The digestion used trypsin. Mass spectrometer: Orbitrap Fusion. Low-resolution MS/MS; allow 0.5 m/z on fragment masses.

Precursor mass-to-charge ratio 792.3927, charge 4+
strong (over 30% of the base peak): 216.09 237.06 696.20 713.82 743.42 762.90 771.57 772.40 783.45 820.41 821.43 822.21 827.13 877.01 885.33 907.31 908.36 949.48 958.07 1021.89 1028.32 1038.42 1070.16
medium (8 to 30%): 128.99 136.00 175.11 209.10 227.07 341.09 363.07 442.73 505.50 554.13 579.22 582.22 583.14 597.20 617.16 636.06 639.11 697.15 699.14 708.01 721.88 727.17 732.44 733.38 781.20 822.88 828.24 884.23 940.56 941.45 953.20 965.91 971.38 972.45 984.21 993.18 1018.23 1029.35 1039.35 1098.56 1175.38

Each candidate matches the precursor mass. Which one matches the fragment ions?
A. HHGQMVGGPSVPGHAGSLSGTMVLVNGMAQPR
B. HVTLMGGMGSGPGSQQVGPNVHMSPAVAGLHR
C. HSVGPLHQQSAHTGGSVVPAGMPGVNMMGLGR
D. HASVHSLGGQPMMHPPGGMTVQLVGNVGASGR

Answer: B

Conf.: very high
Identified fragments:
* 175.11 = y1
* 820.41 = y8
* 907.31 = y9
* 1038.42 = y10
* 1175.38 = y11
* 743.42 = y14 2+
* 821.43 = y16 2+
* 885.33 = y17 2+
* 949.48 = y18 2+
* 993.18 = y19 2+
* 1021.89 = y20 2+
* 1070.16 = y21 2+
* 713.82 = y21 3+
* 1098.56 = y22 2+
* 237.06 = b2
* 582.22 = b5
* 639.11 = b6
* 696.20 = b7
* 827.13 = b8
* 884.23 = b9
* 442.73 = b9 2+
* 971.38 = b10
* 1028.32 = b11
* 699.14 = b15 2+
* 940.56 = y18-H2O 2+
* 209.10 = a2
* 697.15 = b7 iso1
* 1029.35 = b11 iso1
* 1039.35 = y10 iso1